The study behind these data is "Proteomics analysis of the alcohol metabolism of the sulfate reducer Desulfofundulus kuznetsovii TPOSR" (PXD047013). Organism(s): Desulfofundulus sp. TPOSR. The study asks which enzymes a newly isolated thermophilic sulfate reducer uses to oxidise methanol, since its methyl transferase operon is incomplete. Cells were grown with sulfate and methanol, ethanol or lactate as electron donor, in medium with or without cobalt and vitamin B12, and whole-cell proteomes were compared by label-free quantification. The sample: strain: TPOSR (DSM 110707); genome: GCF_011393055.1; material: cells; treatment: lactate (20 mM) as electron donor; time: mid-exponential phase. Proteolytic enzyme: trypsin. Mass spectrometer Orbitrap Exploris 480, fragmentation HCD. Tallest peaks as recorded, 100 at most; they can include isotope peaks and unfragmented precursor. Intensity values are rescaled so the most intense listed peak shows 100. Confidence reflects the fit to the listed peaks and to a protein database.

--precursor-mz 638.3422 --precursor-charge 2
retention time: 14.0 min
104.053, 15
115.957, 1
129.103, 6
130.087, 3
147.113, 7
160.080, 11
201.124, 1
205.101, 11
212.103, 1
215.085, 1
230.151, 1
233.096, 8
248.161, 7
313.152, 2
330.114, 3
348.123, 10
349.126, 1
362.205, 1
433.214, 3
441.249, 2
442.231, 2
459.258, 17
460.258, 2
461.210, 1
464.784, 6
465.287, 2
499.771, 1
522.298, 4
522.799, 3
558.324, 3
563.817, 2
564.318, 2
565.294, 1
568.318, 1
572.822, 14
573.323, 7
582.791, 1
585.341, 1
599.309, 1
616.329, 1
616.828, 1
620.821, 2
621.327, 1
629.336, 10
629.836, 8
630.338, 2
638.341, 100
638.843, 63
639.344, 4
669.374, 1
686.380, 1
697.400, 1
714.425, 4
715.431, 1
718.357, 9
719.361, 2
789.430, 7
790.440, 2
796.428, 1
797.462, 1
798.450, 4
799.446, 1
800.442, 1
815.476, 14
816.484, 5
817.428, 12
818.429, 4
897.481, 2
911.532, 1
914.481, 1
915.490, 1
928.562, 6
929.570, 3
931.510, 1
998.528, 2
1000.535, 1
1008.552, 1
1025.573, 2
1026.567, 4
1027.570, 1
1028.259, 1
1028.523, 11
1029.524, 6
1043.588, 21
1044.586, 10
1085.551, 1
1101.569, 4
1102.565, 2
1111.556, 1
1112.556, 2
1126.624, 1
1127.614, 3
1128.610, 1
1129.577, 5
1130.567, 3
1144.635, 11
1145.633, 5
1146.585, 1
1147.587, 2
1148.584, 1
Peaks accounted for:
- y1 +K, 147.113
- y2 +T, 248.161
- y3 +N, 362.205
- y4 +P, 459.258
- y5 +V, 558.324
- y6 +R, 714.425
- y7 +T, 815.476
- y8 +I, 928.562
- y8^2+, 464.784
- y9 +D, 1043.588
- y9^2+, 522.298
- y10 +T, 1144.635
- y10^2+, 572.822
- b2 +MT, 233.096
- b3 +D, 348.123
- b4 +I, 461.210
- b6 +TR, 718.357
- b7 +V, 817.428
- b8 +P, 914.481
- b9 +N, 1028.523
- b10 +T, 1129.577
- b10^2+, 565.294
- y1-18, 129.103
- y1-17, 130.087
- y2-18, 230.151
- y4-18, 441.249
- y4-17, 442.231
- y6-17, 697.400
- y7-18, 797.462
- y7-17, 798.450
- y8-17, 911.532
- y9-18, 1025.573
- y9-17, 1026.567
- y10-18, 1126.624
- y10-17, 1127.614
- y10-18^2+, 563.817
- b2-18, 215.085
- b3-18, 330.114
- b10-18, 1111.556
- a2, 205.101
- a4, 433.214
- a7, 789.430
- a9, 1000.535
- a10, 1101.569
- parent-18^2+, 629.336
- parent^2+, 638.341
- int(PN), 212.103
- int(PNT), 313.152
- immonium M, 104.053
- b3 13C, 349.126
- y4 13C, 460.258
- y8^2+ 13C, 465.287
- y9^2+ 13C, 522.799
- y10-18^2+ 13C, 564.318
- y10^2+ 13C, 573.323
- parent-18^2+ 13C, 629.836
- parent-18^2+ 13C2, 630.338
- parent^2+ 13C, 638.843
- parent^2+ 13C2, 639.344
- y6 13C, 715.431
- b6 13C, 719.361
- a7 13C, 790.440
- y7 13C, 816.484
- b7 13C, 818.429
- y8 13C, 929.570
- y9-17 13C, 1027.570
- b9 13C, 1029.524
- y9 13C, 1044.586
- a10 13C, 1102.565
- b10-18 13C, 1112.556
- y10-17 13C, 1128.610
- y10 13C, 1145.633
Likeliest peptide: MTDITRVPNTK - firm, 99%
Modified residues: none; Molecular formula: C53H94N16O18S; Precursor mass error: +3.6 ppm; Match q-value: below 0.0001; Observed mass: 1274.670 Da